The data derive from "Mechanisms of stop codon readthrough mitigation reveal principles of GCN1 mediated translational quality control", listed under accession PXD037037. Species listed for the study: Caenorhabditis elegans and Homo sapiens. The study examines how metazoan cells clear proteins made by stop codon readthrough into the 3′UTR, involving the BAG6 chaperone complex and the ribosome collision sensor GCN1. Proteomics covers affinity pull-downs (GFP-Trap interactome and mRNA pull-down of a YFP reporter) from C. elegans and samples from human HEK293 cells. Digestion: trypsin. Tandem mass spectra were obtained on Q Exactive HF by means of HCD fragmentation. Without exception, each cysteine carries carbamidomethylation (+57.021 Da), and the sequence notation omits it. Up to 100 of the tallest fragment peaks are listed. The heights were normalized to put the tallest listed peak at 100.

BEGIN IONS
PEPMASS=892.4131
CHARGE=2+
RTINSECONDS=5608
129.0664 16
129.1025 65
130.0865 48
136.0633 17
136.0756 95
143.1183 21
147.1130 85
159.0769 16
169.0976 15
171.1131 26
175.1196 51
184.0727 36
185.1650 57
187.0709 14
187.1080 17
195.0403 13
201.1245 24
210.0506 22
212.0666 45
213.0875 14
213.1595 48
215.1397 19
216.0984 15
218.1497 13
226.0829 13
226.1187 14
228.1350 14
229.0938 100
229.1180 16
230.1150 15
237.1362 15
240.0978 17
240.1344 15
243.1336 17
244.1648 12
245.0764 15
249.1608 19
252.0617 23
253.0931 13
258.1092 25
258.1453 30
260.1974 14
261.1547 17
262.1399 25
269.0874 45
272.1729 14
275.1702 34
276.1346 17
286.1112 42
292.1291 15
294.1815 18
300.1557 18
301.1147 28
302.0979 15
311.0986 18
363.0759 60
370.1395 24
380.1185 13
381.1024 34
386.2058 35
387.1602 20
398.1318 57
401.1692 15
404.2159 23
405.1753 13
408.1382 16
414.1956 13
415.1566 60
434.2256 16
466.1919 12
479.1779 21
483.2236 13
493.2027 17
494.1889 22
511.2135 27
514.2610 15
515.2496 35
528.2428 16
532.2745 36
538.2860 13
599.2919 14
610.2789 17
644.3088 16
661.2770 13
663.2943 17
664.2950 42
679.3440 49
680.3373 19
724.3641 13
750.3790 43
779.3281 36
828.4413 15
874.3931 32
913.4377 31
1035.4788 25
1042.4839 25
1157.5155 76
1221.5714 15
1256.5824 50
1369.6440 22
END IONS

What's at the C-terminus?
Lysine, i.e. K.

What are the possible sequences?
{"NNGELVDEYAFQEQK": 0.99}

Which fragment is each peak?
[(129.1025, "y1-H2O"), (130.0865, "y1-NH3"), (136.0756, "imm(Y)"), (147.1130, "y1"), (159.0769, "internal GE-CO"), (185.1650, "internal LV-CO"), (187.0709, "internal GE"), (212.0666, "b2-NH3"), (213.1595, "internal LV"), (215.1397, "internal EL-CO"), (229.0938, "b2"), (230.1150, "internal QE-CO"), (240.0978, "internal QE-H2O"), (243.1336, "internal EL"), (245.0764, "internal DE"), (258.1092, "internal QE"), (258.1453, "y2-NH3"), (269.0874, "b3-NH3"), (275.1702, "y2"), (276.1346, "internal FQ"), (286.1112, "b3"), (300.1557, "internal GEL"), (301.1147, "internal NGE"), (386.2058, "y3-H2O"), (387.1602, "a4"), (398.1318, "b4-NH3"), (404.2159, "y3"), (405.1753, "internal FQE"), (408.1382, "internal DEY"), (414.1956, "internal NGEL"), (415.1566, "b4"), (479.1779, "internal DEYA"), (511.2135, "b5-NH3"), (514.2610, "y4-H2O"), (515.2496, "y4-NH3"), (528.2428, "b5"), (532.2745, "y4"), (610.2789, "b6-NH3"), (679.3440, "y5"), (750.3790, "y6"), (913.4377, "y7"), (1042.4839, "y8"), (1157.5155, "y9"), (1256.5824, "y10"), (1369.6440, "y11")]

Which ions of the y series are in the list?
y1, y2, y3, y4, y5, y6, y7, y8, y9, y10 and y11.

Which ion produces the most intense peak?
The identity of the m/z 229.0938 peak is b2: the first 2 residues (NN), charge 1+.

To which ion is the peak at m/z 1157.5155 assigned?
That's y9 at m/z 1157.5155, in other words the last 9 residues (DEYAFQEQK), charge 1+.

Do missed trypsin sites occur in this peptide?
Missed sites: 0.